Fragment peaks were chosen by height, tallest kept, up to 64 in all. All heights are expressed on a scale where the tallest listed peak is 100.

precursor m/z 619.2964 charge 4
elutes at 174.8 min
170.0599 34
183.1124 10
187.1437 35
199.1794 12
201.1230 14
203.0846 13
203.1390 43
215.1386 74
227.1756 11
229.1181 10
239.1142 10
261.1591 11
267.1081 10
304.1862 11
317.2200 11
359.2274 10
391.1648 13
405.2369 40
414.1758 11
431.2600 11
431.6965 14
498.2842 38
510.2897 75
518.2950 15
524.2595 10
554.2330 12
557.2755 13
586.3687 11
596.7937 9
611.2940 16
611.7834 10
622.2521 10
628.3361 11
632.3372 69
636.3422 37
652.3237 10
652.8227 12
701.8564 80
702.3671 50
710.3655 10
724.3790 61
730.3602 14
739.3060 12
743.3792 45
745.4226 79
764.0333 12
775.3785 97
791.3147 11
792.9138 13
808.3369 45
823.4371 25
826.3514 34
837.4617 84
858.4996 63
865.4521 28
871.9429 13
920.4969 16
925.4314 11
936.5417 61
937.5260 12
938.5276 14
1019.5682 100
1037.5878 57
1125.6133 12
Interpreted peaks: 317.2200 y3 +GIK, 431.2600 y4 +N, 518.2950 y5 +S, 632.3372 y6 +N, 745.4226 y7 +I, 858.4996 y8 +L, 498.2842 y9(2+) +H, 636.3422 y11(2+) +FE, 701.8564 y12(2+) +M, 775.3785 y13(2+) +M[Oxidation], 554.2330 b4, 739.3060 b6 +QG, 826.3514 b7 +S, 925.4314 b8 +V, 743.3792 y13-64(2+), 808.3369 b7-18, 391.1648 GSVM[Oxidation] internal, 414.1758 FEH internal
Shortlist:
1) WTHEQGSVM[Oxidation]MFEHLINSNGIK, probability 0.80
2) WTHEQGSVMM[Oxidation]FEHLINSNGIK, probability 0.15
The peaks do not settle the modification site.
From protein: Deoxynucleoside triphosphate triphosphohydrolase SAMHD1 (SAMHD1, Q9Y3Z3)
Position in protein: 231-251
Taxon: Homo sapiens
Neutral mass: 2473.156 Da

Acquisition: Taxon: Homo sapiens. Experimental condition: material: peripheral blood mononuclear cell nuclear extract; treatment: none (nuclear proteome); extract: nuclear extract, FASP digest; method: label-free, SAX fractionation; fraction: SAX pH 5. Protein digestion was performed with trypsin. Fragmented by HCD.